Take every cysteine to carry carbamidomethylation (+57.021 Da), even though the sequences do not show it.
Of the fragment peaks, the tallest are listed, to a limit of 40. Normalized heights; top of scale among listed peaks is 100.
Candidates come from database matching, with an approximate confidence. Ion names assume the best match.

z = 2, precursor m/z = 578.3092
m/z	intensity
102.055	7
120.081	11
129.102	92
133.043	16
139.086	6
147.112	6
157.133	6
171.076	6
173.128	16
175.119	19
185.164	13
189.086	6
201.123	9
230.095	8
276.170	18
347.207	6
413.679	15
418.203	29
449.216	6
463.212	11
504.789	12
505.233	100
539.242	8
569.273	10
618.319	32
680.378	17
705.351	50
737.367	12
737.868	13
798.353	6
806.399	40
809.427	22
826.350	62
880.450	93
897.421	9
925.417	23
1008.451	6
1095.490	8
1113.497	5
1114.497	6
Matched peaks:
880.450	y(8)
175.119	y(1)
276.170	b(2)
680.378	y(6)
120.081	imm(F)
102.055	imm(E)
347.207	b(3)
First choice: FKAETGIAYR
Certainty: probable, 90%
Elemental formula: C53H82N14O15 | Theoretical neutral mass: 1154.6084 Da | Intensity explained: 20% | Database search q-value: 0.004 | Order not fixed by the main ion series: F1-K2, T5-Y9
Probably mixed in: CPPRDAEVTSLSGGER, charge 3, m/z 577.61; its peaks: y(4) 418.203, y(5) 505.233, y(6) 618.319, y(7) 705.351, y(8) 806.399, b(7) 826.350, b(8) 925.417, b(10) 1113.497

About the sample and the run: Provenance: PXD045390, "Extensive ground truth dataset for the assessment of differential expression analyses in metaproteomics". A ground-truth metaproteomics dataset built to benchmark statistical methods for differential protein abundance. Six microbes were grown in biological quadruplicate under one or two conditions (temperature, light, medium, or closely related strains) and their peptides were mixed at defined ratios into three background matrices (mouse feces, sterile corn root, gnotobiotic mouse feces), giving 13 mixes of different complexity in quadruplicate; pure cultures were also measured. Protease: trypsin. The peptide ions were fragmented by HCD; the mass spectrometer was Orbitrap Exploris 480.